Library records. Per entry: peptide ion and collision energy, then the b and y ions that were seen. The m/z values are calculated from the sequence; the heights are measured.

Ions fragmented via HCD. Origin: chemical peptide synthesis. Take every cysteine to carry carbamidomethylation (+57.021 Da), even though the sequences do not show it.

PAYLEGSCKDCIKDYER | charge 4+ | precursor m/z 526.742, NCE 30
169.097   55 "b2"
175.119   15 "y1"
332.160   27 "b3"
355.677   8 "y5++"
412.219   6 "y6++"
445.245   18 "b4"
462.876   11 "y10+++"
467.225   21 "y3"
491.887   12 "y11+++"
492.234   19 "y7++"
508.239   9 "b13+++"
510.894   47 "y12+++"
549.748   18 "y8++"
553.908   20 "y13+++"
574.287   12 "b5"
582.252   53 "y4"
591.603   49 "y14+++"
613.795   22 "y9++"
631.309   9 "b6"
645.957   100 "y15+++"
669.636   71 "y16+++"
693.811   21 "y10++"
710.347   22 "y5"
737.327   9 "y11++"
765.837   69 "y12++"
830.359   78 "y13++"
886.901   46 "y14++"

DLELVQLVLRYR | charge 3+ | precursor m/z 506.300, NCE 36
175.119   11 "y1"
229.118   26 "b2"
304.187   1 "y4++"
338.182   5 "y2"
353.722   2 "y5++"
358.161   8 "b3"
410.264   5 "y6++"
474.293   25 "y7++"
494.283   2 "y3"
523.827   47 "y8++"
580.369   69 "y9++"
607.367   4 "y4"
644.890   100 "y10++"
701.432   2 "y11++"
706.436   8 "y5"
819.520   6 "y6"
947.578   6 "y7"
1046.647   2 "y8"

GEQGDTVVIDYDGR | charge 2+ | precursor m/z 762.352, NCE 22
175.119   1 "y1"
187.071   9 "b2"
232.140   10 "y2"
315.130   15 "b3"
347.167   10 "y3"
372.151   5 "b4"
487.178   17 "b5"
510.231   16 "y4"
588.226   16 "b6"
625.258   61 "y5"
669.320   61 "y12++"
687.294   38 "b7"
733.842   2 "y13++"
738.342   75 "y6"
786.363   31 "b8"
837.410   100 "y7"
899.447   25 "b9"
936.479   34 "y8"
1014.474   7 "b10"
1037.526   29 "y9"
1152.553   11 "y10"
1177.537   3 "b11"
1209.575   34 "y11"
1292.564   3 "b12"
1337.633   3 "y12"

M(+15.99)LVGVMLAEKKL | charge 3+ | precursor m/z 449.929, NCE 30
132.102   100 "y1"
260.197   43 "y2"
261.127   25 "b2"
294.689   14 "y5++"
351.231   18 "y6++"
360.195   25 "b3"
388.292   35 "y3"
416.752   24 "y7++"
466.286   10 "y8++"
494.797   40 "y9++"
516.285   23 "b5"
517.334   23 "y4"
544.331   45 "y10++"
588.372   89 "y5"
600.873   4 "y11++"
647.326   12 "b6"
701.456   42 "y6"
832.496   23 "y7"
988.586   10 "y9"

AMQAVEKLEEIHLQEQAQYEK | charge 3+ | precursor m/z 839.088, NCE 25
147.113   30 "y1"
203.085   30 "b2"
276.155   22 "y2"
331.143   63 "b3"
402.181   68 "b4"
439.219   33 "y3"
501.249   33 "b5"
565.282   4 "b10++"
567.277   13 "y4"
568.783   8 "y9++"
630.292   20 "b6"
637.312   68 "y10++"
638.314   27 "y5"
690.353   100 "b12++"
693.854   92 "y11++"
746.895   47 "b13++"
758.376   24 "y12++"
758.387   24 "b7"
766.373   70 "y6"
810.924   34 "b14++"
822.897   19 "y13++"
871.471   17 "b8"
875.446   20 "b15++"
879.439   45 "y14++"
895.416   33 "y7"
939.475   16 "b16++"
943.486   43 "y15++"
974.993   16 "b17++"
1000.513   11 "b9"
1008.008   78 "y16++"
1023.474   59 "y8"
1039.023   27 "b18++"
1057.542   58 "y17++"
1093.060   60 "y18++"
1120.554   17 "b19++"
1129.556   33 "b10"
1136.558   54 "y9"
1157.090   24 "y19++"
1185.076   18 "b20++"
1242.640   30 "b11"
1273.617   18 "y10"

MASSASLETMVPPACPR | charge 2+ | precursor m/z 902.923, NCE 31
175.119   3 "y1"
203.085   1 "b2"
272.172   4 "y2"
290.117   3 "b3"
432.202   4 "y3"
600.292   8 "y5"
648.302   1 "b7"
697.345   100 "y6"
796.413   19 "y7"
878.392   1 "b9"
927.454   12 "y8"
1009.433   1 "b10"
1028.502   18 "y9"
1157.544   17 "y10"
1270.628   6 "y11"
1357.660   10 "y12"
1428.697   1 "y13"

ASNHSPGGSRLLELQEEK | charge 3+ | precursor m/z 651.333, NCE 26
147.113   16 "y1"
159.076   3 "b2"
276.155   29 "y2"
405.198   4 "y3"
410.178   20 "b4"
476.223   4 "b10++"
497.210   35 "b5"
532.765   1 "b11++"
533.257   5 "y4"
589.307   5 "b12++"
594.263   2 "b6"
646.341   40 "y5"
653.829   18 "b13++"
679.867   2 "y12++"
710.371   10 "b14++"
728.394   100 "y13++"
771.910   83 "y14++"
774.400   16 "b15++"
775.383   6 "y6"
838.921   43 "b16++"
840.439   23 "y15++"
888.467   3 "y7"
897.461   8 "y16++"
903.442   21 "b17++"
1001.551   1 "y8"

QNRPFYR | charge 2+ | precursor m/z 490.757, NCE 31
175.119   100 "y1"
291.655   18 "y4++"
338.182   10 "y2"
369.706   8 "y5++"
399.210   20 "b3"
426.727   7 "y6++"
582.303   82 "y4"
643.331   16 "b5"
806.394   37 "b6"
852.448   14 "y6"

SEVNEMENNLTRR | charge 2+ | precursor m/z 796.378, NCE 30
175.119   41 "y1"
217.082   55 "b2"
316.150   12 "b3"
387.222   13 "y6++"
430.193   10 "b4"
451.744   4 "y7++"
517.264   42 "y8++"
545.352   3 "y4"
559.236   14 "b5"
581.785   10 "y9++"
638.807   6 "y10++"
688.341   100 "y11++"
690.276   3 "b6"
773.438   19 "y6"
1417.638   23 "b12"

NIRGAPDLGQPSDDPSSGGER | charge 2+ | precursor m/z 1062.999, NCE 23
175.119   2 "y1"
384.235   2 "b3"
689.321   100 "y7"
724.374   25 "b7"
804.348   23 "y8"
949.435   2 "y19++"
1022.538   3 "b10"
1103.460   2 "y11"
1321.650   19 "b13"
1401.624   17 "y14"
1436.676   73 "b14"
1950.879   2 "b20"

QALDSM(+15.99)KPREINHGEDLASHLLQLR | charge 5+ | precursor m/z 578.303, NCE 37
175.119   23 "y1"
200.103   7 "b2"
288.203   10 "y2"
313.187   3 "b3"
313.191   3 "y8+++"
321.719   1 "y5++"
390.248   18 "y6++"
416.262   31 "y3"
433.764   11 "y7++"
467.238   1 "b12+++"
469.283   5 "y8++"
496.935   6 "y13+++"
525.825   8 "y9++"
529.346   100 "y4"
583.338   6 "y10++"
613.288   2 "b16+++"
642.430   71 "y5"
643.332   1 "b11++"
647.859   2 "y11++"
676.370   14 "y12++"
700.043   7 "y18+++"
742.742   2 "y19+++"
779.489   14 "y6"
866.521   16 "y7"
937.558   11 "y8"
1050.642   2 "y9"
1165.669   2 "y10"

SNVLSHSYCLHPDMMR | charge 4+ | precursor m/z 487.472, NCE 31
175.119   9 "y1"
202.082   51 "b2"
301.151   5 "b3"
306.159   2 "y2"
325.143   24 "y5++"
363.182   1 "b7++"
393.673   9 "y6++"
437.200   20 "y3"
450.215   2 "y7++"
482.874   36 "y11+++"
511.885   56 "y12+++"
530.230   8 "y8++"
549.579   33 "y13+++"
552.227   10 "y4"
581.271   3 "b10++"
582.602   20 "y14+++"
611.762   12 "y9++"
620.617   3 "y15+++"
638.326   1 "b6"
649.280   100 "y5"
655.278   45 "y10++"
723.807   12 "y11++"
767.323   22 "y12++"
786.339   15 "y6"
823.865   5 "y13++"
888.421   1 "b8"
899.423   5 "y7"
1059.453   4 "y8"
1222.517   2 "y9"
1309.549   4 "y10"

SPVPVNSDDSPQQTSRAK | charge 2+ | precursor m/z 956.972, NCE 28
185.092   8 "b2"
284.160   7 "b3"
562.331   4 "y5"
815.395   100 "y15++"
864.929   8 "y16++"
911.411   7 "b9"
915.501   5 "y8"
1002.533   17 "y9"
1117.560   10 "y10"
1232.587   5 "y11"
1319.619   7 "y12"
1629.783   24 "y15"